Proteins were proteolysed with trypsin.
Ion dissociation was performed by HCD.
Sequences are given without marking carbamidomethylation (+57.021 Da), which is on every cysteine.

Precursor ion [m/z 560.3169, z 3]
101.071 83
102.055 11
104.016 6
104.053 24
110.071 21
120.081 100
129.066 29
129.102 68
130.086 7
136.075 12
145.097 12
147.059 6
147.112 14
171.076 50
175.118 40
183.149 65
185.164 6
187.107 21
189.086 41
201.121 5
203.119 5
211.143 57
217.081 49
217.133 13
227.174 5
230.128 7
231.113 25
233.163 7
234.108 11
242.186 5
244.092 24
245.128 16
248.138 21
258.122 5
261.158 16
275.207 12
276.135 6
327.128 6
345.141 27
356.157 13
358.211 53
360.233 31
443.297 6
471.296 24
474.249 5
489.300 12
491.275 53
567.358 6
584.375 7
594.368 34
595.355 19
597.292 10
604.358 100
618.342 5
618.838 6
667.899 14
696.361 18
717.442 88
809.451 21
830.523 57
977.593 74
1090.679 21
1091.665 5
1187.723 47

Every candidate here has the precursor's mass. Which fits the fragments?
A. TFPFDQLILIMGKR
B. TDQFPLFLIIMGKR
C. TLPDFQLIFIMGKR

Selected: B, TDQFPLFLIIMGKR. The b and y ion matches total 6 for A, 14 for B and 6 for C.

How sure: 0.99
Fragment assignments: imm(Q) (101.071) | imm(M) (104.053) | imm(F) (120.081) | y1 (175.118) | internal PL-CO (183.149) | a2 (189.086) | internal PL (211.143) | b2 (217.081) | internal FP-CO (217.133) | internal LI (227.174) | internal LF-CO (233.163) | internal DQ (244.092) | internal FP (245.128) | internal QF-CO (248.138) | internal LF (261.158) | internal QF (276.135) | b3-H2O (327.128) | b3 (345.141) | internal FPL (358.211) | y3 (360.233) | internal PLFL (471.296) | y4-NH3 (474.249) | y8^2+ (489.300) | y4 (491.275) | internal PLFLI (584.375) | y10^2+ (594.368) | y5 (604.358) | y11^2+ (667.899) | y6 (717.442) | y7 (830.523) | y8 (977.593) | y9 (1090.679) | y10 (1187.723)